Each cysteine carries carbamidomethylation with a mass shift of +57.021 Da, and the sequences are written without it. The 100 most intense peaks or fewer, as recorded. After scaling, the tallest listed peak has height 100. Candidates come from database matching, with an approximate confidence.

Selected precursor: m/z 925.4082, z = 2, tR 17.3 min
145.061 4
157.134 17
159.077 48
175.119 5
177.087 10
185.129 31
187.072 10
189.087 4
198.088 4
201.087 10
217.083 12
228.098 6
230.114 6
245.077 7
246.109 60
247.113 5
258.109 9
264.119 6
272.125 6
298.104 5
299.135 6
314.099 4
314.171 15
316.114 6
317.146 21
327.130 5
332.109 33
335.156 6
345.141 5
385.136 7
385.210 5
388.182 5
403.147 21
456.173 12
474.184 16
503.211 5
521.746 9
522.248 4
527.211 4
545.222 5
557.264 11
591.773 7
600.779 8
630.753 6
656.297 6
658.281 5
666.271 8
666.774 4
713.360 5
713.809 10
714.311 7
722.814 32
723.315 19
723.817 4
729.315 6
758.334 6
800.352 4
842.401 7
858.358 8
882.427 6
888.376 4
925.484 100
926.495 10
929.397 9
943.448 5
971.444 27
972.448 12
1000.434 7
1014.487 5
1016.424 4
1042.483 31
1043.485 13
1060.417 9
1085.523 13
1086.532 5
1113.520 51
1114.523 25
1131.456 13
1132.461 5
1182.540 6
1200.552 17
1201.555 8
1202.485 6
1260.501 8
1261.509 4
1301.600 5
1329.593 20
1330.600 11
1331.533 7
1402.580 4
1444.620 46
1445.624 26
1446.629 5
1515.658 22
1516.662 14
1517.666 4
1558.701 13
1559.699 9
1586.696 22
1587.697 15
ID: LAEAGDREEAASEDAASGT (prob. 99%)
Formula: C72H116N22O35
Calculated monoisotopic mass: 1848.7973 Da
Explained intensity: 74%
Protein: DNA gyrase subunit A (gyrA, A0A0S4KRK0)
Protein positions: 808-826
Taxon: Candidatus Nitrospira
Observed mass: 1848.802 Da
Ions assigned:
145.061  internal SG
157.134  a2
159.077  y2-H2O
177.087  y2
185.129  b2
187.072  internal DA
189.087  internal SE-CO
201.087  internal AE
217.083  internal SE
230.114  internal AAS
245.077  internal ED
246.109  y3-H2O
247.113  y3-H2O iso1
258.109  internal EAG
264.119  y3
272.125  internal AEA
298.104  internal EDA-H2O
314.099  internal SED-H2O
314.171  b3
316.114  internal EDA
317.146  y4-H2O
332.109  internal SED
335.156  y4
345.141  internal DAAS
385.210  b4
388.182  y5-H2O
403.147  internal ASED
503.211  y6-H2O
521.746  b10++
522.248  b10++ iso1
591.773  b12-H2O++
600.779  b12++
656.297  b13-H2O++
713.360  b7
713.809  b14-H2O++
714.311  b14-H2O++ iso1
722.814  b14++
723.315  b14++ iso1
723.817  b14++ iso2
758.334  b15++
842.401  b8
943.448  a9
971.444  b9
972.448  b9 iso1
1014.487  a10
1042.483  b10
1043.485  b10 iso1
1085.523  a11
1086.532  a11 iso1
1113.520  b11
1114.523  b11 iso1
1182.540  b12-H2O
1200.552  b12
1201.555  b12 iso1
1301.600  a13
1329.593  b13
1330.600  b13 iso1
1444.620  b14
1445.624  b14 iso1
1446.629  b14 iso2
1515.658  b15
1516.662  b15 iso1
1517.666  b15 iso2
1558.701  a16
1559.699  a16 iso1
1586.696  b16
1587.697  b16 iso1

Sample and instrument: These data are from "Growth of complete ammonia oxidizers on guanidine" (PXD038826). Sample origin: Candidatus Nitrospira inopinata. Peptides were produced with trypsin as the protease. Note that the data were acquired on Q Exactive HF with HCD fragmentation.